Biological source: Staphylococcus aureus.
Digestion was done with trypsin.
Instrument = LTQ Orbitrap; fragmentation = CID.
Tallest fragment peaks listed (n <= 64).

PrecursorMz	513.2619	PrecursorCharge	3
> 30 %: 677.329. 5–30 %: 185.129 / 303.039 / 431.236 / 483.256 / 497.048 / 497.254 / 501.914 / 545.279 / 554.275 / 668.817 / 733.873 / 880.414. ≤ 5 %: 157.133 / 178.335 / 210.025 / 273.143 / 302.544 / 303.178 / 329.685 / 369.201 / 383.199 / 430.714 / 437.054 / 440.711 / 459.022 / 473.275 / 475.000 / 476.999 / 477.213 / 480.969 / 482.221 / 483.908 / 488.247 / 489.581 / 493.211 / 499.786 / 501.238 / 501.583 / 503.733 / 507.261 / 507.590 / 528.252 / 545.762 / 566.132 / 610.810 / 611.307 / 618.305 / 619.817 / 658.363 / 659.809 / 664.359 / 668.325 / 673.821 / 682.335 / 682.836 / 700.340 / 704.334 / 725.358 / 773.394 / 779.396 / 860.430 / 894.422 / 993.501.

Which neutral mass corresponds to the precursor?
The neutral mass is 1536.764 Da, from (m/z − 1.00728) × 3.

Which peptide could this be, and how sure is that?
ALDQHISDLNQQR 0.99

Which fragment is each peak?
157.133 = a2 | 185.129 = b2 | 273.143 = y4 2+ | 303.178 = y2 | 329.685 = y5 2+ | 383.199 = b7 2+ | 430.714 = y7 2+ | 431.236 = y3 | 440.711 = b8 2+ | 488.247 = b9-H2O 2+ | 489.581 = y12 3+ | 497.254 = b9 2+ | 507.261 = precursor-H2O 3+ | 507.590 = precursor-NH3 3+ | 528.252 = y4-NH3 | 545.279 = y4 | 545.762 = b10-NH3 2+ | 554.275 = b10 2+ | 610.810 = y10-H2O 2+ | 611.307 = y10-NH3 2+ | 618.305 = b11 2+ | 619.817 = y10 2+ | 658.363 = y5 | 668.325 = y11-H2O 2+ | 668.817 = y11-NH3 2+ | 673.821 = b12-NH3 2+ | 677.329 = y11 2+ | 682.335 = b12 2+ | 682.836 = b12 2+ isotope | 725.358 = y12-NH3 2+ | 733.873 = y12 2+ | 773.394 = y6 | 860.430 = y7 | 880.414 = b8 | 993.501 = b9